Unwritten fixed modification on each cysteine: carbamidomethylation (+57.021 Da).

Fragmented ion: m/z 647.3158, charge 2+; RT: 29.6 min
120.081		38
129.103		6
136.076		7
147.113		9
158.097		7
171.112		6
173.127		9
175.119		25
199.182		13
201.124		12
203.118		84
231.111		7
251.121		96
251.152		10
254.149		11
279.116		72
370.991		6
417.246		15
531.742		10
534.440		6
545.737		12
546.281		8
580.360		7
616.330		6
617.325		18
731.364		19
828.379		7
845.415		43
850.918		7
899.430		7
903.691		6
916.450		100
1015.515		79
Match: FMVANNAELER (almost certain, 99%)
PTMs: none
Chemical formula: C55H88N16O18S
Mass error: -1.0 ppm
Bonds covered: 7 of 10
Source protein: Lipoprotein NlpE (nlpE, P40710)
Residues: 171-181
Neutral mass: 1292.617 Da
Assignments: 175.12: y1 | 417.25: y3 | 617.33: y5 | 731.36: y6 | 845.42: y7 | 916.45: y8 | 1015.52: y9 | 279.12: b2 | 828.38: y7-NH3 | 899.43: y8-NH3 | 251.12: a2 | 171.11: internal-VA | 120.08: imm. F

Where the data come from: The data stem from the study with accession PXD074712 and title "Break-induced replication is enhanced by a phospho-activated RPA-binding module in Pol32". Species in the dataset: Escherichia coli and Saccharomyces cerevisiae. Protease: trypsin. Instrument: Orbitrap Exploris 480; fragmentation: HCD.